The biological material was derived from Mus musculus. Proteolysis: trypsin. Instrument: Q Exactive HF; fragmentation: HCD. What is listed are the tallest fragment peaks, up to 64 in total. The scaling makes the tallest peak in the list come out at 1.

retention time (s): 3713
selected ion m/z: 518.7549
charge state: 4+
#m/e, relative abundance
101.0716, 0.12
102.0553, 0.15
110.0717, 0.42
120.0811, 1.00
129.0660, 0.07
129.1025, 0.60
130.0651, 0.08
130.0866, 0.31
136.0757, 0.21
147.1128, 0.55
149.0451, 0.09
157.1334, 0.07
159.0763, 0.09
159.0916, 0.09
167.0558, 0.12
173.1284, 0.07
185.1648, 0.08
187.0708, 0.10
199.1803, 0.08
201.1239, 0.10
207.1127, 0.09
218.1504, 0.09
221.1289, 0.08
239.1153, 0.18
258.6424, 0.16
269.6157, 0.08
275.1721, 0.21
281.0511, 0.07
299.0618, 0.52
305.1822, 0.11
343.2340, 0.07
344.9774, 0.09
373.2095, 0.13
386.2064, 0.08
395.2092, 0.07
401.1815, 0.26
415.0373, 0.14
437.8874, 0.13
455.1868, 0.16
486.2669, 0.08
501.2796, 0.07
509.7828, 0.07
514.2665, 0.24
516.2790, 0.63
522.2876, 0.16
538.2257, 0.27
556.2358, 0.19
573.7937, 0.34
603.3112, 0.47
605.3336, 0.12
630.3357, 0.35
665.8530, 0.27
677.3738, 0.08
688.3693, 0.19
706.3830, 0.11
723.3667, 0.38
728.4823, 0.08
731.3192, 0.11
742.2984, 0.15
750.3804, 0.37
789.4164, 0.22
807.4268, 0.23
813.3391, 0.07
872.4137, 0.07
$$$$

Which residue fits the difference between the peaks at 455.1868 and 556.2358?
With a residue mass of 101.0477, threonine (T) matches the gap of 101.0490.

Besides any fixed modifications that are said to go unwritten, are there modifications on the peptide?
Negative.

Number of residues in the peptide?
The peptide is 20 residues long.

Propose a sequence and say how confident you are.
HTSETADALCPRCAEVIGAK [confident]

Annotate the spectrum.
102.06 = Imm-E; 110.07 = Imm-H; 129.10 = y_1-H2O+; 130.09 = y_1-NH3+; 147.11 = y_1+; 201.12 = y_2-NH3+; 218.15 = y_2+; 239.12 = b_2+; 269.62 = b_5-H2O++; 275.17 = y_3+; 455.19 = b_4+; 522.29 = y_10++; 538.23 = b_5-H2O+; 556.24 = b_5+; 573.79 = y_11++; 630.34 = y_12++; 665.85 = y_13++; 723.37 = y_14++; 742.30 = b_7+; 813.34 = b_8+

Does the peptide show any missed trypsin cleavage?
The missed-cleavage count is 1, with no cut after R12.

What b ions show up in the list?
b2, b4, b5, b7 and b8.